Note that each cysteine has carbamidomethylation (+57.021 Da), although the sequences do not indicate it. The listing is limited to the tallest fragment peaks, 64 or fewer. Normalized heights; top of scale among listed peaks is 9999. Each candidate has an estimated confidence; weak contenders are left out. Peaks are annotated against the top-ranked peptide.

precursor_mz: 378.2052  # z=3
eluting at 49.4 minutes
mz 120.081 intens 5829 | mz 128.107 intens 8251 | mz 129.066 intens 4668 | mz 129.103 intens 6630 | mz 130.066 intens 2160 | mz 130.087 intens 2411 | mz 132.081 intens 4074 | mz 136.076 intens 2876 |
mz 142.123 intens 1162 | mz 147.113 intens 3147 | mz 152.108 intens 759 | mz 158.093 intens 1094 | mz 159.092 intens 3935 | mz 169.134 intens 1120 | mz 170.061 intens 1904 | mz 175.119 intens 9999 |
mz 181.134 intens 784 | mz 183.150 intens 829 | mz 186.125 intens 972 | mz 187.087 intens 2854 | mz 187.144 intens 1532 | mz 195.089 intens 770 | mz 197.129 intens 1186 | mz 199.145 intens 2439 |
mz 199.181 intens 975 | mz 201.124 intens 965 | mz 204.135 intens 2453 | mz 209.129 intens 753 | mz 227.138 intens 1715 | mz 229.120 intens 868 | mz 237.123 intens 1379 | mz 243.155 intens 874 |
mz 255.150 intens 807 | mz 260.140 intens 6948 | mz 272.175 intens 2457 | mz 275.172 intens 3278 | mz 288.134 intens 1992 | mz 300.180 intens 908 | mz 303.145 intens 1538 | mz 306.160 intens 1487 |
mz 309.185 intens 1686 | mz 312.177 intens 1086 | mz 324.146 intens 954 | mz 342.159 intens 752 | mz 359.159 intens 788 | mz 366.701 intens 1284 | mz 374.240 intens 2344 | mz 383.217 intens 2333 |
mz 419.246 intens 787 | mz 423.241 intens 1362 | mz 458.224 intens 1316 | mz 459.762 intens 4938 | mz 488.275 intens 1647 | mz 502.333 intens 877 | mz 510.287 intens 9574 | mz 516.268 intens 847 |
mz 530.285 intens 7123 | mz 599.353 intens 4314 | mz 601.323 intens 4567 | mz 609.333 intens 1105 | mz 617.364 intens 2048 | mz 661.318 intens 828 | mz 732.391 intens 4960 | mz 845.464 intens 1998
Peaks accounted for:
| m/z | ion |
|---|---|
| 147.11 | y1 +K |
| 204.14 | y2 +G |
| 275.17 | y3 +A |
| 374.24 | y4 +V |
| 502.33 | y5 +K |
| 617.36 | y6 +D |
| 309.19 | y6++ |
| 732.39 | y7 +D |
| 366.70 | y7++ |
| 423.24 | y8++ +I |
| 288.13 | b2 +TW |
| 129.10 | y1-H2O |
| 130.09 | y1-NH3 |
| 186.13 | y2-H2O |
| 243.16 | y5-NH3++ |
| 599.35 | y6-H2O |
| 300.18 | y6-H2O++ |
| 260.14 | a2 |
| 359.16 | int DDK |
| 458.22 | int DDKV |
| 159.09 | imm W |
Proposed peptide: TWIDDKVAGK, very strong
Formula: C51H81N13O16 | Theoretical neutral mass: 1131.5924 Da | Precursor mass error: +1.2 ppm | Intensity explained: 34% | Bonds covered: 8 of 9 | Protein match: Phenoloxidase-activating factor 2 (SPH1, Q8I9N4) | Measured neutral mass: 1131.594 Da | Stretches of unproven order: T1-W2

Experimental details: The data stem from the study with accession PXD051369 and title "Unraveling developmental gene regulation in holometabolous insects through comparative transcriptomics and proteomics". Sampled organism(s): Bombyx mori. The sample: material: whole animal; time: pupa, day 3 post-pupation; stage: pupa. Proteins were digested with trypsin. Instrument: Orbitrap Exploris 480, HCD.